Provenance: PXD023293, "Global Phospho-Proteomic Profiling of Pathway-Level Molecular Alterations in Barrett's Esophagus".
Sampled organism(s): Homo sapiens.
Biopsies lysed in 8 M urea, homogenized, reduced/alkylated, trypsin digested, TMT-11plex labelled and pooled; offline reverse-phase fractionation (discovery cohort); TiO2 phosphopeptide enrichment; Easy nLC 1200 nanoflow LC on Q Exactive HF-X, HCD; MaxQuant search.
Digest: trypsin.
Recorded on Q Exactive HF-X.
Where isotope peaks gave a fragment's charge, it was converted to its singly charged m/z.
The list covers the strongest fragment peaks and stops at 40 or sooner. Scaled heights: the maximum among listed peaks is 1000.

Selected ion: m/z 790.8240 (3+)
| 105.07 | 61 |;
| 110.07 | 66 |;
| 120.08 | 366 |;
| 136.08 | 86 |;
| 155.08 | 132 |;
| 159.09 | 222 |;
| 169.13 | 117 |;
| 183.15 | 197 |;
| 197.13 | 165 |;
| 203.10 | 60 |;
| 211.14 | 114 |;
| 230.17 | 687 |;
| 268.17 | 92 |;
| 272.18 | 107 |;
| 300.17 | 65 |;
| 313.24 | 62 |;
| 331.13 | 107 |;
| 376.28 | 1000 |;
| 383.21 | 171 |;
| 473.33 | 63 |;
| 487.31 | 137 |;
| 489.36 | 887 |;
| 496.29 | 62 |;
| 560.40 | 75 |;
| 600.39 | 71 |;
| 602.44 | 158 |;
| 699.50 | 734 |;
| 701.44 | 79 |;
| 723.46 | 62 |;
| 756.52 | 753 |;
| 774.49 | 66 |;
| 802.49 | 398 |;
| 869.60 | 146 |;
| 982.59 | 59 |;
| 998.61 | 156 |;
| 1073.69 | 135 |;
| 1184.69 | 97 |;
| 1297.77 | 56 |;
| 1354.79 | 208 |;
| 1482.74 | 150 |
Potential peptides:
#1 TTIEK[TMT6plex]PVWLGFLGPIIK[TMT6plex] [firm, 99%]
Mods: a TMT 6/10/11-plex tag on K5 and a TMT 6/10/11-plex tag on K17
Molecular formula: C110[13C]8H190N22[15N]2O26
Intensity explained: 91%
Cleavages seen: 12 of 16
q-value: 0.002
Protein: Ceruloplasmin (CP, P00450)
Species: Homo sapiens
Measured neutral mass: 2369.450 Da
Order not fixed by the main ion series: I3-K5, P6-V7
Assigned peaks: 376.28 y1, 489.36 y2, 602.44 y3, 699.50 y4, 756.52 y5, 869.60 y6, 1073.69 y8, 723.46 y15+++, 203.10 b2, 802.49 b5, 998.61 b7, 1184.69 b8, 1297.77 b9, 1354.79 b10, 774.49 a5, 155.08 internal GP, 169.13 internal PV-CO, 183.15 internal PI-CO, 197.13 internal PV, 211.14 internal PI, 268.17 internal LGP, 272.18 internal WL-CO, 300.17 internal WL, 383.21 internal PVW, 487.31 internal EK[TMT6plex], 496.29 internal PVWL, 600.39 internal IEK[TMT6plex], 701.44 internal TIEK[TMT6plex], 120.08 imm. F, 159.09 imm. W, 230.17 tag ion